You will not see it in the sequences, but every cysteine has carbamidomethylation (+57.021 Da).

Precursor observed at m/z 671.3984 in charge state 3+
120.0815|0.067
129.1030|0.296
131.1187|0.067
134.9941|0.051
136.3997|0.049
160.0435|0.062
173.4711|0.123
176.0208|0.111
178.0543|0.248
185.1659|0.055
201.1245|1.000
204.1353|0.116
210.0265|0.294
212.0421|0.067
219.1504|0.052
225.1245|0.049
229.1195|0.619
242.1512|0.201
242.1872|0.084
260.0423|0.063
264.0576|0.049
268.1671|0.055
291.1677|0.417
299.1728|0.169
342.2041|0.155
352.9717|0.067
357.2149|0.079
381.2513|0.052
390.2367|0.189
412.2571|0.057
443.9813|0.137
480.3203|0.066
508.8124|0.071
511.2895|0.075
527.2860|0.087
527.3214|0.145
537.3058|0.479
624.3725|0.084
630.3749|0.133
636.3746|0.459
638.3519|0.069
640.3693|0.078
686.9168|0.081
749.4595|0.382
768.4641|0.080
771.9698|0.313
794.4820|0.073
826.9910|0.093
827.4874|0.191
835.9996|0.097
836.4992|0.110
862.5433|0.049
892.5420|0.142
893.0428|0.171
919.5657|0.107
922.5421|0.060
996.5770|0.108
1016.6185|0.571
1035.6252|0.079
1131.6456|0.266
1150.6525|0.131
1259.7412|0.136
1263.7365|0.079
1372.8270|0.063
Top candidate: DILQGIIKDPGLLVFVSGK
P(correct): 0.99
PTMs: none
Precursor mass error: +0.8 ppm
Explained intensity: 78%
Neutral mass: 2011.173 Da
Stretches of unproven order: D1-I2, G18-K19
Peak assignments:
- 120.08: Imm-F
- 129.10: y1-H2O
- 201.12: a2
- 204.14: y2
- 229.12: b2
- 242.15: internal LQ
- 242.19: internal IK
- 268.17: internal PGL
- 291.17: y3
- 299.17: internal LQG
- 342.20: b3
- 357.21: internal IKD
- 381.25: internal PGLL
- 390.24: y4
- 412.26: internal ILQG
- 480.32: internal PGLLV
- 508.81: y10^2+
- 527.29: b5
- 537.31: y5
- 630.37: y12^2+
- 636.37: y6
- 640.37: b6
- 686.92: y13^2+
- 749.46: y7
- 771.97: y15^2+
- 826.99: y16-H2O^2+
- 827.49: y16-NH3^2+
- 836.00: y16^2+
- 836.50: y16^2+ isotope
- 862.54: y8
- 892.54: y17^2+
- 893.04: y17^2+ isotope
- 919.57: y9
- 996.58: b9
- 1016.62: y10
- 1131.65: y11
- 1150.65: b11
- 1259.74: y12
- 1263.74: b12
- 1372.83: y13

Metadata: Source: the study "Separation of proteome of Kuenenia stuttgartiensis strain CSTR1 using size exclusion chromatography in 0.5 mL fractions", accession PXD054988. The sample derives from Candidatus Kuenenia stuttgartensis. Sample conditions: run type: fraction series; strain: CSTR1; material: cell extract; extract: size exclusion fraction F3 (0.5 mL); fraction: F3. Protein digestion was performed with trypsin. MS/MS on Orbitrap Fusion, fragmentation by HCD.